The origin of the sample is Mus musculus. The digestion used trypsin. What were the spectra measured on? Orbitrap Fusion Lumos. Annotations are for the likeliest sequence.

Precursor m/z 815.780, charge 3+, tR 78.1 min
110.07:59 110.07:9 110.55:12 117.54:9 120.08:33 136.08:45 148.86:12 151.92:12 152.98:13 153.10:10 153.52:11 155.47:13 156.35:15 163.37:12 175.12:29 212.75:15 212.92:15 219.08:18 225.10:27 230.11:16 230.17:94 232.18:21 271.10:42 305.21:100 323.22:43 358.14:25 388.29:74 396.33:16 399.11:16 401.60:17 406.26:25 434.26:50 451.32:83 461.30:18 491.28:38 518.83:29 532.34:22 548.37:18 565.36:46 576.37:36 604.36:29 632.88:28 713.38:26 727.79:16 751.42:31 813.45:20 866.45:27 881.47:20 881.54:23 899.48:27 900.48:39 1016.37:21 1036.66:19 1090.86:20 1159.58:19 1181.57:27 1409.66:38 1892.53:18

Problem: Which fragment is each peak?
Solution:
- y1 +K(+304.21), 451.32
- y2 +N, 565.36
- y4 +DA, 751.42
- y5 +D, 866.45
- y7 +WE, 1181.57
- y9 +PM, 1409.66
- b1 +(+304.21)-E, 434.26
- b2 +G, 491.28
- b3 +I, 604.36
- b4 +K(+304.21), 1036.66
- b4²⁺, 518.83
- b6²⁺ +PM, 632.88
- a1, 406.26
- a3, 576.37
- whole tag, 305.21

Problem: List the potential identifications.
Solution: (+304.21)-EGIK(+304.21)PMWEDDANK(+304.21)
ID confidence: secure
Next best: none close

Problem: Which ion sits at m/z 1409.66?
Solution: At m/z 1409.66 the ion is y9, which denotes the last 9 residues (PMWEDDANK), charge 1+.

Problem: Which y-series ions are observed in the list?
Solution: y1, y2, y4, y5, y7 and y9.

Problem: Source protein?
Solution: Eukaryotic translation initiation factor 4E type 2 (Eif4e2, Q8BMB3), residues 118 to 130.